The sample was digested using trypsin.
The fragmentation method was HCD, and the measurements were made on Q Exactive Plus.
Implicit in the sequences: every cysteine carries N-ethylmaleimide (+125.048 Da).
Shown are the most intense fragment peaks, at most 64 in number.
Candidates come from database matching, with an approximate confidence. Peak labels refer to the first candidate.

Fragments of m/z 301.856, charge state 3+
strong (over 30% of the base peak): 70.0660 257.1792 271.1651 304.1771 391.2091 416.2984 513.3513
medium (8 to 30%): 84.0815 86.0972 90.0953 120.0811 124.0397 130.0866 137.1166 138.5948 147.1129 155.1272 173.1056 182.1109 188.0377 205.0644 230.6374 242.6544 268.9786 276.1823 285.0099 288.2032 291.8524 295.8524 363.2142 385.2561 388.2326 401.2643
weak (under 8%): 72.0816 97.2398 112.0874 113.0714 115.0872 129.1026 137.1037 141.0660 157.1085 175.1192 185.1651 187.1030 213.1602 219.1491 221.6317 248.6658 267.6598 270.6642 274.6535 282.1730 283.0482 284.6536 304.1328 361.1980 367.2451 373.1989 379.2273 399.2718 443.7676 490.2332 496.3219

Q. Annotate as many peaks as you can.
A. 70.0660 (Imm-P), 84.0815 (Imm-K-NH3), 86.0972 (Imm-L/I), 112.0874 (Imm-R-NH3), 120.0811 (Imm-F), 129.1026 (y(1)-H2O), 130.0866 (y(1)-NH3), 147.1129 (y(1)), 187.1030 (b(3)-H2O++), 248.6658 (y(4)-NH3++), 257.1792 (y(4)++), 276.1823 (a(2)), 295.8524 (p-H2O+++), 304.1771 (b(2)), 363.2142 (a(3)), 367.2451 (int. PLR), 373.1989 (b(3)-H2O), 379.2273 (b(6)++), 391.2091 (b(3)), 399.2718 (y(3)-NH3), 416.2984 (y(3)), 496.3219 (y(4)-NH3), 513.3513 (y(4))

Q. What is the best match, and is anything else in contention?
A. RFSPLRK (confidence 0.95)

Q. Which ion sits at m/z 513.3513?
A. m/z 513.3513: y(4), the last 4 residues (PLRK), charge 1+.